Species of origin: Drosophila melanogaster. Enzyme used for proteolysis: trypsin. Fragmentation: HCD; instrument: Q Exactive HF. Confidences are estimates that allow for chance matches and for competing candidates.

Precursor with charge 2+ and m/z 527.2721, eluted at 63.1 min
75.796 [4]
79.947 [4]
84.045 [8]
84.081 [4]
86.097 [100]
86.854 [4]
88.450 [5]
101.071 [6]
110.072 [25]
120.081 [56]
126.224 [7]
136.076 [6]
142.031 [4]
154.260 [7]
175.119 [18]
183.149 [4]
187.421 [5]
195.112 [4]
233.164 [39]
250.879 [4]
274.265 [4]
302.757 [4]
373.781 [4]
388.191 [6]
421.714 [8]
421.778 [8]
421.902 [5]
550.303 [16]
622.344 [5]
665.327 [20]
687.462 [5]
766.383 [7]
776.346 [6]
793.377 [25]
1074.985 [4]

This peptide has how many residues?
8 amino acid residues.

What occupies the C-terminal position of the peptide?
That is arginine (R).

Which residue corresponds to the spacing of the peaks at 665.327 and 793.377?
A residue mass of 128.059, that of glutamine (Q), matches the observed gap of 128.050.

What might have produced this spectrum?
LFQDLFDR 95%

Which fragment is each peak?
y1	175.12
y4	550.30
y5	665.33
y6	793.38
y6-17	776.35
y6-18^2+	388.19
a2	233.16
Q-17 immonium	84.05
L/I immonium	86.10
Q immonium	101.07
F immonium	120.08

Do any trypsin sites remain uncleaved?
Missed sites: 0.

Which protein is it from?
non-specific serine/threonine protein kinase (gish, A0A0B4KHL4), residues 333 to 340 (shared; other genes: 1).

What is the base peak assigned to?
m/z 86.097 is due to L/I immonium, that is, the immonium ion of leucine or isoleucine.